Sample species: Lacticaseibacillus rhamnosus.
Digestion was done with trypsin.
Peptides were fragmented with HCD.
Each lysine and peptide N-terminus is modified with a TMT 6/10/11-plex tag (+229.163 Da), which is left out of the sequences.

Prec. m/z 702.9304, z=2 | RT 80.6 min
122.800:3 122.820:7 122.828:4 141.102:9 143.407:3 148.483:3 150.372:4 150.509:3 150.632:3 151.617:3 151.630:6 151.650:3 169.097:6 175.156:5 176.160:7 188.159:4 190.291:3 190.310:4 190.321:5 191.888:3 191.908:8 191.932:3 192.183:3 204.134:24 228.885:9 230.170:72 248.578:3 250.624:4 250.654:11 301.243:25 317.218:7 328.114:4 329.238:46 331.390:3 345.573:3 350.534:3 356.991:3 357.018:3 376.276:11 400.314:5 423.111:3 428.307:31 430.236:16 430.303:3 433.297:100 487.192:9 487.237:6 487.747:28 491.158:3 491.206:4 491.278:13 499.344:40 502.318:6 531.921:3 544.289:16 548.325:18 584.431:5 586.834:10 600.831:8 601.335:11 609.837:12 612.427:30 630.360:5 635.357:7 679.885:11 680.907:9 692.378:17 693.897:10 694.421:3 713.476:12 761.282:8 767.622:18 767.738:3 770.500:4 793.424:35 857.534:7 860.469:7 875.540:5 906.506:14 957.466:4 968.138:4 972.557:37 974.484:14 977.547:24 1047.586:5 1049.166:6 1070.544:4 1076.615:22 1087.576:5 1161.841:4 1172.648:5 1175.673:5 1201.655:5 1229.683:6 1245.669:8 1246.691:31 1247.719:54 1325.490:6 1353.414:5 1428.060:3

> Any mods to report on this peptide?
Yes. To report: deamidation on N8.

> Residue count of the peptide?
10 amino acid residues.

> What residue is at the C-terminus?
Residue: lysine (K).

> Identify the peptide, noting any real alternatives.
VVAITGSN[Deamidated]GK
Confidence: 99%

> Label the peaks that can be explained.
376.276	y1
433.297	y2
548.325	y3
635.357	y4
692.378	y5
793.424	y6
906.506	y7
977.547	y8
1076.615	y9
329.238	b1
428.307	b2
499.344	b3
612.427	b4
713.476	b5
770.500	b6
857.534	b7
972.557	b8
301.243	a1
400.314	a2
584.431	a4
694.421	precursor-NH3++
230.170	intact tag

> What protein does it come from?
UDP-N-acetylmuramoyl-tripeptide--D-alanyl-D-alanine ligase (murF, A0A6N2ZIP2), residues 108 to 117.

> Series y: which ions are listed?
y1, y2, y3, y4, y5, y6, y7, y8 and y9.

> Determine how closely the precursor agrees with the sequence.
Theoretical m/z 702.9268; mass error +5.2 ppm.